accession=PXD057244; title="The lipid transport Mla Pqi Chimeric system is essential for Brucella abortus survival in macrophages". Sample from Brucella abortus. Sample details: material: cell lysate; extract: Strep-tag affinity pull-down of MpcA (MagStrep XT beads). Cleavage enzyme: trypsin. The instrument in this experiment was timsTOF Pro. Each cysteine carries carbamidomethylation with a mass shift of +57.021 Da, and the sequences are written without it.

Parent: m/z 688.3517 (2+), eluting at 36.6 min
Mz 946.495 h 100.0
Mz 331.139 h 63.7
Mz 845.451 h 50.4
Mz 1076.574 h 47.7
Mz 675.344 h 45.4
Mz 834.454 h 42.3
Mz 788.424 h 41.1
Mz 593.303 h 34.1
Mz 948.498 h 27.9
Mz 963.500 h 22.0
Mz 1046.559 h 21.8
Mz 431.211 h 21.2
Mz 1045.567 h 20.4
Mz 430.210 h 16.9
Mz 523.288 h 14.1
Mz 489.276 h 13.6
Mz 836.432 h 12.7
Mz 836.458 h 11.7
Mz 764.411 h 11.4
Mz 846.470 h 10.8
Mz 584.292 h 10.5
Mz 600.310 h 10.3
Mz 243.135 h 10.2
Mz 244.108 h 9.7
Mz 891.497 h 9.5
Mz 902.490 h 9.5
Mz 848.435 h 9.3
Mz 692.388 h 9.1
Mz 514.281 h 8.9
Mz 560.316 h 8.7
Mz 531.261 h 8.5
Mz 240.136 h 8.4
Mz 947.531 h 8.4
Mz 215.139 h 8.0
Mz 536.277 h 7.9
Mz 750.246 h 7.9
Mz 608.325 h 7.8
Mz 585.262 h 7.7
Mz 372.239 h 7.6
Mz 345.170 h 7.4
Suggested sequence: SGWVTGLDANSIR (0.99)
Modified residues: none; Elemental formula: C59H94N18O20; Precursor mass error: -0.2 ppm; Intensity explained: 50%; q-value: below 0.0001; Source protein: Hypothetical peptidase (BruAb1_1746, Q57BC0); Organism: Brucella abortus; Observed mass: 1374.689 Da
Assignments: 244.108: internal GW | 331.139: b3 | 430.210: b4 | 489.276: y4 | 514.281: y10-H2O++ | 523.288: y10++ | 531.261: b5 | 560.316: y5 | 675.344: y6 | 788.424: y7 | 845.451: y8 | 946.495: y9 | 1045.567: y10